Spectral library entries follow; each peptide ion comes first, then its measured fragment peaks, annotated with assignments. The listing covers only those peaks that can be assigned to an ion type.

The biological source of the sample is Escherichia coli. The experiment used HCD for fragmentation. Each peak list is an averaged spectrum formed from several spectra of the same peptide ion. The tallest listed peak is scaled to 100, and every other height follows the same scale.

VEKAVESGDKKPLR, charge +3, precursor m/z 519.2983
175.119		36 <y1+>
201.123		66 <a2+>
229.118		35 <b2+>
321.226		36 <y5++>
385.254		58 <y3+>
410.238		8 <b4-H2O+>
443.260		33 <y12+++>
450.765		30 <y8++>
486.275		9 <y13+++>
506.282		9 <y9-H2O++>
513.351		21 <y4+>
515.287		25 <y9++>
564.821		46 <y10++>
600.339		100 <y11++>
641.443		17 <y5+>
655.383		7 <y12-H2O++>
655.876		9 <y12-NH3++>
664.386		100 <y12++>
719.902		8 <y13-H2O++>
728.908		31 <y13++>
813.490		8 <y7+>
900.524		18 <y8+>
915.441		8 <b9+>
1029.565		19 <y9+>
Conf.: 99%

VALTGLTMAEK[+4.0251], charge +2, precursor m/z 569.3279
84.044		11 <immonium E-H2O>
86.097		100 <immonium L/I>
143.117		37 <a2+>
171.112		67 <b2+>
187.143		11 <internal-LT-CO>
215.138		17 <internal-LT>
351.216		14 <y3+>
482.259		11 <y4+>
583.298		19 <y5+>
753.405		32 <y7+>
854.441		35 <y8+>
967.513		13 <y9+>
Conf.: 99%

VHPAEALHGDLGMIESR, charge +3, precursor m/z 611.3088
175.119		24 <y1+>
209.140		35 <a2+>
237.135		100 <b2+>
262.151		22 <y2+>
298.139		23 <internal-PAE>
369.177		43 <internal-PAEA>
482.261		11 <internal-PAEAL>
557.768		5 <y10++>
692.339		15 <y6+>
798.396		17 <y15++>
805.423		19 <y7+>
920.449		8 <y8+>
977.472		46 <y9+>
1114.531		37 <y10+>
1227.609		7 <y11+>
Conf.: 99%

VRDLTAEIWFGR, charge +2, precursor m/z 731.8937
102.055		14 <immonium E>
112.087		12 <immonium R-NH3>
120.081		100 <immonium F>
158.092		20 <y1-NH3+>
159.092		50 <immonium W>
173.092		14 <internal-TA>
175.119		73 <y1+>
201.087		14 <internal-AE>
215.115		14 <y2-NH3+>
232.141		14 <y2+>
239.150		59 <b2-NH3+>
256.177		30 <b2+>
354.177		25 <b3-NH3+>
362.182		19 <y3-NH3+>
371.203		33 <b3+>
379.208		13 <y3+>
565.288		16 <y4+>
678.372		37 <y5+>
723.384		12 <prec-NH3++>
785.416		41 <b7+>
807.411		13 <y6+>
878.449		20 <y7+>
898.498		30 <b8+>
979.497		25 <y8+>
1084.575		20 <b9+>
1092.578		29 <y9+>
1207.609		48 <y10+>
1288.667		12 <b11+>
Conf.: 99%

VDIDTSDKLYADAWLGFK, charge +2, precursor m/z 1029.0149
120.081		30 <immonium F>
129.102		58 <y1-H2O+>
130.086		22 <y1-NH3+>
136.075		10 <immonium Y>
147.113		47 <y1+>
159.092		58 <immonium W>
187.108		10 <a2+>
215.102		31 <b2+>
217.082		12 <internal-DT>
244.129		8 <internal-DK>
294.181		35 <y2+>
328.186		7 <b3+>
330.164		7 <internal-IDT>
344.144		12 <internal-DID>
351.202		100 <y3+>
443.213		20 <b4+>
464.286		56 <y4+>
544.261		15 <b5+>
613.280		7 <b6-H2O+>
650.367		26 <y5+>
651.360		10 <y5+ iso1>
668.819		8 <b12++>
704.336		9 <b13++>
721.402		51 <y6+>
728.307		7 <b7-H2O+>
746.323		13 <b7+>
807.910		27 <y14++>
836.427		25 <y7+>
865.428		15 <y15++>
907.468		43 <y8+>
921.966		36 <y16++>
959.492		7 <a9+>
969.489		15 <b9-H2O+>
979.480		9 <y17++>
987.501		29 <b9+>
988.492		10 <b9+ iso1>
1020.014		14 <prec-H2O++>
1070.528		67 <y9+>
1150.550		10 <b10+>
1183.617		47 <y10+>
1221.588		9 <b11+>
1311.715		22 <y11+>
1312.698		12 <y11+ iso1>
1336.627		13 <b12+>
1407.653		20 <b13+>
1426.736		14 <y12+>
1513.774		14 <y13+>
1614.805		8 <y14+>
Conf.: 99%